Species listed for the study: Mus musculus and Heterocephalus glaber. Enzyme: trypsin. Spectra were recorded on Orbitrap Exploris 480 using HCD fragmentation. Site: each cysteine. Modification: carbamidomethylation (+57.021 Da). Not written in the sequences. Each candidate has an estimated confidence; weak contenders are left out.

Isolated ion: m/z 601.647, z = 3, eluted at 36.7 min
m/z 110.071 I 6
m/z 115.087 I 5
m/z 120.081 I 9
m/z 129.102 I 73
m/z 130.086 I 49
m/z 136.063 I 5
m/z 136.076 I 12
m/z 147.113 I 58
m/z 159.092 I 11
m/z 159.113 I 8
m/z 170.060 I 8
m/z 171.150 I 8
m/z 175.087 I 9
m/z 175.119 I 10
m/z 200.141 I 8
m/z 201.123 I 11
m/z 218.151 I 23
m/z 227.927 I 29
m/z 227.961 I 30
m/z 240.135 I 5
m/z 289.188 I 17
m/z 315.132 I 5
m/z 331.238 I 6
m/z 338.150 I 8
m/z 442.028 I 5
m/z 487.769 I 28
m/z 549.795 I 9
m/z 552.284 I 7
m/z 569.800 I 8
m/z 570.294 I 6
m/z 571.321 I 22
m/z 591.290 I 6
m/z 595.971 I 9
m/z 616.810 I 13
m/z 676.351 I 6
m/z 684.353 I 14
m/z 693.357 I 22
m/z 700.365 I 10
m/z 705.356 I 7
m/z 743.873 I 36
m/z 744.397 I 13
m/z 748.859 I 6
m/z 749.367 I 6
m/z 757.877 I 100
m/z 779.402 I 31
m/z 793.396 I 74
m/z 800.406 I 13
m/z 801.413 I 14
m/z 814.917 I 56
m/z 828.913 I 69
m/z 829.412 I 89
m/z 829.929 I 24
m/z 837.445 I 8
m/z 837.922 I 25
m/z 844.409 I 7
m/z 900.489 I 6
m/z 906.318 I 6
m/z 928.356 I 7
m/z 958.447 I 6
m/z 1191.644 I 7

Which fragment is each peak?
147.113 is y_1+ +K; 218.151 is y_2+ +A; 289.188 is y_3+ +A; 487.769 is y_9++; 552.284 is y_10++ +E; 616.810 is y_11++ +E; 571.321 is b_5+; 700.365 is b_6+ +E; 829.412 is b_7+ +E; 549.795 is b_9++ +LR; 693.357 is b_12++ +EAS; 757.877 is b_13++ +E; 793.396 is b_14++ +A; 828.913 is b_15++ +A; 129.102 is y_1-H2O+; 130.086 is y_1-NH3+; 200.141 is y_2-H2O+; 201.123 is y_2-NH3+; 844.409 is y_8-NH3+; 800.406 is y_14-NH3++; 684.353 is b_12-H2O++; 749.367 is b_13-NH3++; 159.113 is a_2+; 801.413 is a_7+; 595.971 is p-NH3+++

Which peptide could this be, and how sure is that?
  SVRLDEELREASEAAK | 0.99

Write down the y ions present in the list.
y1, y2, y3, y9, y10 and y11.

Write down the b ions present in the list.
b5, b6, b7, b9, b12, b13, b14 and b15.

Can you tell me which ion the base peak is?
Assignment for m/z 757.877: b_13++, i.e. the first 13 residues (SVRLDEELREASE), charge 2+.